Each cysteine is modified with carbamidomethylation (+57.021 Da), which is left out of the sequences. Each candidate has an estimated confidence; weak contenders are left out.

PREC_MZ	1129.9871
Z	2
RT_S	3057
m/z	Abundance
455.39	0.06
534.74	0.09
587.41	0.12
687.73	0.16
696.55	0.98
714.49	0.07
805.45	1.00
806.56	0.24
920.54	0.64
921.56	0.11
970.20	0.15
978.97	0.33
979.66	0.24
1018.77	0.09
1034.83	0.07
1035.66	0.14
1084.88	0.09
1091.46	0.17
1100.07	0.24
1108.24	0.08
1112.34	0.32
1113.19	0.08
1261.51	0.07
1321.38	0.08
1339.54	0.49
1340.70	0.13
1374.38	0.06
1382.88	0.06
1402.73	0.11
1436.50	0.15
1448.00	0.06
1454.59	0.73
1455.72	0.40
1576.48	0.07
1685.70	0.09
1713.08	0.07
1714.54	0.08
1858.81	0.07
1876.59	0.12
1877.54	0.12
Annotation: 805.45 (y6), 920.54 (y7), 1035.66 (y8), 696.55 (y11++), 978.97 (y16++), 1339.54 (b11), 1454.59 (b12), 1876.59 (b15), 587.41 (y9-H2O++), 1261.51 (y10-NH3), 970.20 (y16-H2O++), 1321.38 (b11-H2O), 1436.50 (b12-H2O), 1858.81 (b15-H2O), 1685.70 (a14), 806.56 (y6 M+1), 921.56 (y7 M+1), 1340.70 (b11 M+1), 1455.72 (b12 M+1), 1877.54 (b15 M+1)
Best candidate: [Acetyl]-MESYISDLSRDDCVYHAR
Match probability: 0.90
Modified residues: acetylation on the N-terminus
Elemental formula: C94H143N27O34S2
Intensity explained: 73%
Precursor neutral mass: 2257.960 Da
Residues the ladder does not order: M1-E2, S3-D7, L8-R10, C13-Y15, H16-R18

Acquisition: The sample: organism: Thraustochytrium sp; strain: ATCC 26185; material: cells; treatment: NaCl 0 g/L. Digested with trypsin. The fragments were produced by CID. Fragments were measured at unit resolution, so match them within 0.5 m/z.